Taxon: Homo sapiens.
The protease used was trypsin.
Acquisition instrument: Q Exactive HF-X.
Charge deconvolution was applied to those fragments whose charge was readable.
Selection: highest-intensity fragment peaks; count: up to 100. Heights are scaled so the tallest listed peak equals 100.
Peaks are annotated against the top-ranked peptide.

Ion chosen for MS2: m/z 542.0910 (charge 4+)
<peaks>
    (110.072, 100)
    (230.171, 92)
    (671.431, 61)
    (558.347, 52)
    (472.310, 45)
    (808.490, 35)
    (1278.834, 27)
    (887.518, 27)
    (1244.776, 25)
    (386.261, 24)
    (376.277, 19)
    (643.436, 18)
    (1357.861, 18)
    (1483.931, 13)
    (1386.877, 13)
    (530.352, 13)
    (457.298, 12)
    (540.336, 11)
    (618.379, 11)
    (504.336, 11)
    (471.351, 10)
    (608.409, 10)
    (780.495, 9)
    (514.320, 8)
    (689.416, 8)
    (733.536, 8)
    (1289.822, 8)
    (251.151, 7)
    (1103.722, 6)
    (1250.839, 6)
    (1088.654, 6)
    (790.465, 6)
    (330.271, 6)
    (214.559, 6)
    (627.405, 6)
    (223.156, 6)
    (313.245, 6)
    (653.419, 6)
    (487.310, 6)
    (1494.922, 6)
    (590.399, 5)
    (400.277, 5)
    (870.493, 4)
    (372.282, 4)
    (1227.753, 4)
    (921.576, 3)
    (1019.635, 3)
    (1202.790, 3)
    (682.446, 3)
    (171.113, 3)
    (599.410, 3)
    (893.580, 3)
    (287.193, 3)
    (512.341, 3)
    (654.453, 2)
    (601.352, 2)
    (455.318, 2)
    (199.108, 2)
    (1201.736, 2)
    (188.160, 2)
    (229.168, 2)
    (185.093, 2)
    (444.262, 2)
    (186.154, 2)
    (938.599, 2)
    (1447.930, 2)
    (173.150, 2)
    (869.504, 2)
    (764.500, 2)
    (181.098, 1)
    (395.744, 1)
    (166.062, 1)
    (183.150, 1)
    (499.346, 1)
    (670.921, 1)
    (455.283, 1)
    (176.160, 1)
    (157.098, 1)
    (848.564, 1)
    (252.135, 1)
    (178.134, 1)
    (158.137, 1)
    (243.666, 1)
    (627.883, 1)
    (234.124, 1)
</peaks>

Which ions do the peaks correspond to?
110.072  imm H
171.113  internal-IG
181.098  internal-PT-H2O
199.108  internal-PT
223.156  internal-LH-CO
230.171  whole tag
251.151  internal-LH
287.193  b1
372.282  a2
376.277  y1
395.744  b6-H2O(2+)
400.277  b2
444.262  y6(2+)
455.318  internal-K(tmt)P
457.298  b3
471.351  internal-LK(tmt)
487.310  y2-NH3
504.336  y2
530.352  a4
540.336  b4-H2O
558.347  b4
601.352  y3-NH3
608.409  internal-HLK(tmt)
618.379  y3
627.405  internal-K(tmt)PTA
643.436  a5
653.419  b5-H2O
670.921  y8-NH3(2+)
671.431  b5
689.416  y4
780.495  a6
790.465  y5
808.490  b6
869.504  y6-H2O
870.493  y6-NH3
887.518  y6
893.580  a7
921.576  b7
1227.753  y7-NH3
1244.776  y7
1250.839  a8
1278.834  b8
1357.861  y8
1494.922  y9

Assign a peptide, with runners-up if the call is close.
(tmt)-GIGTLHLK(tmt)PTANQK(tmt) (prob. 99%)

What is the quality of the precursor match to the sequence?
The error is +2.2 ppm relative to the theoretical m/z of 542.0898.